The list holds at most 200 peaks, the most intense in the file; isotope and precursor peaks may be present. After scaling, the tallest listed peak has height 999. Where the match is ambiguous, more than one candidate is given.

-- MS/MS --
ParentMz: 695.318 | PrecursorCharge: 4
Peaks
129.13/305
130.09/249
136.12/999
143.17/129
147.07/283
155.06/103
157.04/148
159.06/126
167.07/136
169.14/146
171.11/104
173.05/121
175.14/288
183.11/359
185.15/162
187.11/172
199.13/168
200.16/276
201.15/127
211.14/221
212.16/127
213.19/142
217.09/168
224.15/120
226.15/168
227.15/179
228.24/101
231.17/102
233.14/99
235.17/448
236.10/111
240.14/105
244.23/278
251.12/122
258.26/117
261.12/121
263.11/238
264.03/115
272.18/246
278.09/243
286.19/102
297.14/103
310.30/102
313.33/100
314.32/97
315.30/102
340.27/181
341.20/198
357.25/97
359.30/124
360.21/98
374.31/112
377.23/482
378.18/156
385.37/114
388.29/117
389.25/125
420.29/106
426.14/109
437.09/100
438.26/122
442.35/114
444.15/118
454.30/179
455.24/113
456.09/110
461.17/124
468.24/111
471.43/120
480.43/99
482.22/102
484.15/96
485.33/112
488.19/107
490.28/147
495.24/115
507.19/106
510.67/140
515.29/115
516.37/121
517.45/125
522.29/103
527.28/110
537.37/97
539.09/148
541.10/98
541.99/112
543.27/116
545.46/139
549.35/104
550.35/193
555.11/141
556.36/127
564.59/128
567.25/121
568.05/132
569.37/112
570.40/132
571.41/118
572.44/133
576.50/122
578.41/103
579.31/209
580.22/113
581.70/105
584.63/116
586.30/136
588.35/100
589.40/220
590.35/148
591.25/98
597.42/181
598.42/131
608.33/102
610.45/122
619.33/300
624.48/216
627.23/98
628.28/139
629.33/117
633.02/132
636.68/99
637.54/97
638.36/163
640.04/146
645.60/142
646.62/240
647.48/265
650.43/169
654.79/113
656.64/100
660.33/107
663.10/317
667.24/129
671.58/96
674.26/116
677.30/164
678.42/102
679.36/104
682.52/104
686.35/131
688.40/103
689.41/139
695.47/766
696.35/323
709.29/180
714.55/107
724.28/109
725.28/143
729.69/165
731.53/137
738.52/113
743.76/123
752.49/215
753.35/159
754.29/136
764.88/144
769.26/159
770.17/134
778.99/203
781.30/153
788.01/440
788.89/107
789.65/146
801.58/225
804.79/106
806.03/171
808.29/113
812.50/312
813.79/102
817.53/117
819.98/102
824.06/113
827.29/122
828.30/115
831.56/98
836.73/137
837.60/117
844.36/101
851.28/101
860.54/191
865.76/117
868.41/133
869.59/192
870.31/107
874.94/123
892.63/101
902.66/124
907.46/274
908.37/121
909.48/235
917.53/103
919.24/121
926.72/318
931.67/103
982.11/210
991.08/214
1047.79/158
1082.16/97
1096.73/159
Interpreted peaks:
ion	m/z
y1	147.07
y4	515.29
y6	781.30
b2	263.11
b3	377.23
b4	490.28
y1-H2O	129.13
y15-H3PO4(2+)	788.01
y17-H3PO4(2+)	926.72
a2	235.17
Y immonium	136.12
b3 M+1	378.18
Best candidate: VYNIPLENYASGSDHLGS(ph)HERPDK
Assignment confidence: highly likely, 90%
Other candidates: VYNIPLENYAS(ph)GSDHLGSHERPDK (less likely, 5%)
The site of the modification is ambiguous.
PTMs: phosphorylation on S18
Chemical formula: C117H177N34O43P
Calculated monoisotopic mass: 2777.2446 Da
Explained intensity: 13%
Protein's organism: Mus musculus

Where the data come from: Sampled organism(s): Mus musculus. These spectra were measured on Orbitrap Fusion Lumos. The fragment scans are low resolution (about ±0.5 m/z).